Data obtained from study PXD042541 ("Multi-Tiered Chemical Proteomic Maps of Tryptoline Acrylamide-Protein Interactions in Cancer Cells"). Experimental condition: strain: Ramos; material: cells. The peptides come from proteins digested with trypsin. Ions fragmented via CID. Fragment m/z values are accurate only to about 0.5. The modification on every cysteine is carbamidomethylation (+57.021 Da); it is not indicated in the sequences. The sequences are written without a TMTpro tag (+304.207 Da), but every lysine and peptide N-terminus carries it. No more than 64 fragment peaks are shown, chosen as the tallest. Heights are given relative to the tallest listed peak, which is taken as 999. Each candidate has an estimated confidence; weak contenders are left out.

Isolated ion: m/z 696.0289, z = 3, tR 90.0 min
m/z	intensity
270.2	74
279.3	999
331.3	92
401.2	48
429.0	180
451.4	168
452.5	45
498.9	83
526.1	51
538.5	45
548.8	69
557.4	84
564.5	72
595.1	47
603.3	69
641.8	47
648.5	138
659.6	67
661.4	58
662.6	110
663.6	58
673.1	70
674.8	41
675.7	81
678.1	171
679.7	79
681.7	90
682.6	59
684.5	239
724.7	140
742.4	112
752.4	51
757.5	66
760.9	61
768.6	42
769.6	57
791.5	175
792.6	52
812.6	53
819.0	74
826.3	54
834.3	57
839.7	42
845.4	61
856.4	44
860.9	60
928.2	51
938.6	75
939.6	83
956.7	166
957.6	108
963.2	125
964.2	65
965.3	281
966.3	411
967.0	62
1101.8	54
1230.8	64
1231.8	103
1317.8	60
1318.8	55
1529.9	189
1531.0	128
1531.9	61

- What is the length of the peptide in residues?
  Number of residues: 14.

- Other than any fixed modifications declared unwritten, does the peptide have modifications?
  Modifications to report: none.

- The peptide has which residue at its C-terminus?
  That is arginine (R).

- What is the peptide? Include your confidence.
  MLIEFYESPDPERR
Match probability: 99%

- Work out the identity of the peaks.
  331.3 y2, 557.4 y4, 279.3 y4²⁺, 856.4 y7, 429.0 y7²⁺, 648.5 y10²⁺, 662.6 b3, 791.5 b4, 938.6 b5, 1101.8 b6, 1230.8 b7, 1317.8 b8, 659.6 b8²⁺, 1529.9 b10, 956.7 b13²⁺, 752.4 y6-NH3, 663.6 b3 iso1, 792.6 b4 iso1, 1318.8 b8 iso1, 1531.0 b10 iso1

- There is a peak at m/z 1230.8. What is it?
  m/z 1230.8 is due to b7, that is, the first 7 residues (MLIEFYE), charge 1+.

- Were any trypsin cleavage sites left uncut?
  Missed cleavage count: 1; located after R13.

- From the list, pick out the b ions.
  b3, b4, b5, b6, b7, b8, b10 and b13.